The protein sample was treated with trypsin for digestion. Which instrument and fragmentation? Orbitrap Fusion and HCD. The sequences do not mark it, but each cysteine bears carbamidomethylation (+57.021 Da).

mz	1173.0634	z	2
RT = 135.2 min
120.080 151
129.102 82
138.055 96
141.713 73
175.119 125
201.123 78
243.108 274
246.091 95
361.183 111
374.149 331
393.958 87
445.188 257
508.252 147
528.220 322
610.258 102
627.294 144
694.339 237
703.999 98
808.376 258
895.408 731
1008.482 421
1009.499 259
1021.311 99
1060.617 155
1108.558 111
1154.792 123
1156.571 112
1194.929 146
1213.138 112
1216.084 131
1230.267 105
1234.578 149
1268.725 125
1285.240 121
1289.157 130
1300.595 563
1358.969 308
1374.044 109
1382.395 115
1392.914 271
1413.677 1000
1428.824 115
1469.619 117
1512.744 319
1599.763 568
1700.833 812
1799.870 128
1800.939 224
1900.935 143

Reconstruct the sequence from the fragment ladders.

The 2+ precursor ion, m/z 1173.0634, has neutral mass 2344.112 Da.

The y ladder begins at 19.018 (water plus a proton) and is read from the C-terminus:
y1 175.119: +156.101 = R
y ion 361.183: +186.064 = a mass that would fit W, or A + D, or E + G
y ion 508.252: +147.069 = F
y ion 694.339: +186.087 = W
y ion 808.376: +114.037 = N
y ion 895.408: +87.032 = S
y ion 1008.482: +113.074 = L/I
y ion 1300.595: +292.113 = a mass that would fit E + Y
y ion 1413.677: +113.082 = L/I
y ion 1512.744: +99.067 = V
y ion 1599.763: +87.019 = S
y ion 1799.870: +200.107 = a mass that would fit L/I + S, or T + V
y ion 1900.935: +101.065 = T
From the last y ion up to MH+: 444.18 = a gap, left open

b series, N-terminal residue first, counted from a proton (1.007):
b2 246.091: +245.084 = a mass that would fit M + N
b3 374.149: +128.058 = Q
b4 445.188: +71.039 = A

These singly charged ions give only part of the sequence: (245.084 Da)QAT(200.107 Da)SVL(292.113 Da)LSNWF(186.064 Da)R. L is written for L/I.

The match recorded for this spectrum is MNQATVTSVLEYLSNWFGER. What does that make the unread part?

The gap of 245.084 is MN, calculated 245.083.
The gap of 200.107 is VT, calculated 200.116.
The gap of 292.113 is EY, calculated 292.106.
The gap of 186.064 is GE, calculated 186.064.
The whole peptide comes to 2344.116 Da, against 2344.112 measured.

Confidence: 0.99
Peak assignments: 120.080 (imm F), 175.119 (y1), 201.123 (int TV), 243.108 (int NQ), 246.091 (b2), 361.183 (y3), 374.149 (b3), 445.188 (b4), 508.252 (y4), 528.220 (b5-H2O), 627.294 (b6-H2O), 694.339 (y5), 808.376 (y6), 895.408 (y7), 1008.482 (y8), 1156.571 (b11-H2O), 1300.595 (y10), 1413.677 (y11), 1512.744 (y12), 1599.763 (y13), 1700.833 (y14), 1799.870 (y15), 1900.935 (y16)